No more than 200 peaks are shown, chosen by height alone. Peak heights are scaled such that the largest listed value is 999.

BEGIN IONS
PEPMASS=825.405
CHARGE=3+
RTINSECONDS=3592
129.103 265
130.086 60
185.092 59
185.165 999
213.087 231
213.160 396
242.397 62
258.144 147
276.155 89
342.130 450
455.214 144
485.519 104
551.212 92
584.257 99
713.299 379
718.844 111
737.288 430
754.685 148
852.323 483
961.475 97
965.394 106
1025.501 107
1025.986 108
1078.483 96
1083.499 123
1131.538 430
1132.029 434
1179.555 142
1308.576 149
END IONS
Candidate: IVPDEIEEIKETLIDWC(cam)DEK (0.99)
PTMs: carbamidomethylation on C17
Formula: C109H172N24O39S
Calculated monoisotopic mass: 2473.1934 Da
Share of listed intensity explained: 86%
Cleavages seen: 11 of 19
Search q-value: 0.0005
Source protein: Gephyrin (GPHN, Q9NQX3)
Residues: 58-77
Species: Homo sapiens
Neutral mass: 2473.193 Da
Marked peaks: a2 (185.165), y6 (852.323), PDE internal (342.130), y5 (737.288), y18^2 (1131.538), b2 (213.160), PDEIEE internal (713.299), y1-H2O (129.103), PD internal (213.087), y10 (1308.576), y18^3 (754.685), y2-H2O (258.144), PDEI internal (455.214), y9 (1179.555), y11^2 (718.844), y16^2 (1025.501), y7 (965.394), PDEIE internal (584.257), y8 (1078.483), y4 (551.212), y2 (276.155), y1-NH3 (130.086), PD-CO internal (185.092)

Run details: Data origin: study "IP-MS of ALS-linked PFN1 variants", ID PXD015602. Species sampled: Homo sapiens. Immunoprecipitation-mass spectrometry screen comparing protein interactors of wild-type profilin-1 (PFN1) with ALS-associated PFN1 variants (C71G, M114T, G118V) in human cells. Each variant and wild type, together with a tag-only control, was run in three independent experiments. Sample conditions: extract: immunoprecipitation of PFN1; genotype: wild-type PFN1. Digestion was done with trypsin. Measured on Q Exactive (HCD).